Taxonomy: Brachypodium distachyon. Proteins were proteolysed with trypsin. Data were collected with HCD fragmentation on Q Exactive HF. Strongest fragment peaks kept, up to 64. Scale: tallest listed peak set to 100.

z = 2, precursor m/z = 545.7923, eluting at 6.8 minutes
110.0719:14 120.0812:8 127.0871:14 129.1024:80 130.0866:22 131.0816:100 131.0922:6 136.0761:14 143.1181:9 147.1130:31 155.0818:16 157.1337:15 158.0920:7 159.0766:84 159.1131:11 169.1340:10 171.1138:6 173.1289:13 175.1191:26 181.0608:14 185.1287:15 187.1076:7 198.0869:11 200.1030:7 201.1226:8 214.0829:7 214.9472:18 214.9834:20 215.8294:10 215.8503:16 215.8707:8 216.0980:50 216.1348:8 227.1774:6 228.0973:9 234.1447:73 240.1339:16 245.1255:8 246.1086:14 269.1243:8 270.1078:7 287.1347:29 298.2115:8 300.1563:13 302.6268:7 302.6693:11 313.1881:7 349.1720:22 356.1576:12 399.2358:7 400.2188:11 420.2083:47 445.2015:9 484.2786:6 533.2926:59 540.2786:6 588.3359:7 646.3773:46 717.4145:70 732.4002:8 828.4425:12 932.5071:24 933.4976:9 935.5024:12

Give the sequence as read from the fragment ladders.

Given a precursor m/z of 545.7923 and a charge of 2+, the neutral mass equals 1089.570 Da.

y series, read from the C-terminus, beginning at water plus a proton (19.018):
y1 147.1130: +128.0952 = K
y2 234.1447: +87.0317 = S
y3 349.1720: +115.0273 = D
y4 420.2083: +71.0363 = A
y5 533.2926: +113.0843 = L/I
y6 646.3773: +113.0847 = L/I
y7 717.4145: +71.0372 = A
y9 932.5071: +215.0926 = perhaps N + T, or Q + S (order unknown)
Subtract the last y ion from the whole peptide (MH+): 158.07 = perhaps A + S, or G + T (order unknown)

b series, N-terminal end first, starting from the mass of a proton (1.007):
b2 159.0766: +158.0693 = perhaps A + S, or G + T (order unknown)
b3 246.1086: +87.0320 = S
b5 445.2015: +199.0929 = perhaps A + Q (order unknown)

Between the cleavages of b 246.1086 and y 717.4145, by the precursor mass: 128.06 = Q

Putting the steps together: [gap 158.0693]SQALLADSK. This is not a full sequence. L is written for L/I.

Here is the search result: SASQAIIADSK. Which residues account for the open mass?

Gap 158.0693 -> SA (158.069)
Total: 1089.567 Da calculated, 1089.570 Da from the precursor.

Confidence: 99%
Assignments: a2 (131.0816) | b2 (159.0766) | y1-H2O (129.1024) | y2 (234.1447) | y7 (717.4145) | y5 (533.2926) | internal-SQ (216.0980) | y4 (420.2083) | y6 (646.3773) | y1 (147.1130) | internal-ASQ (287.1347) | y9 (932.5071) | y3 (349.1720) | y1-NH3 (130.0866) | internal-AI-CO (157.1337) | internal-AI (185.1287) | b3 (246.1086) | internal-IAD (300.1563) | y8-NH3 (828.4425) | b4-H2O (356.1576) | internal-SQAI (400.2188) | internal-SQ-H2O (198.0869) | b3-H2O (228.0973) | b5 (445.2015) | internal-ASQ-H2O (269.1243) | internal-AII (298.2115) | y2-H2O (216.1348) | internal-QA (200.1030) | internal-QAI (313.1881) | b6-H2O (540.2786) | internal-II (227.1774)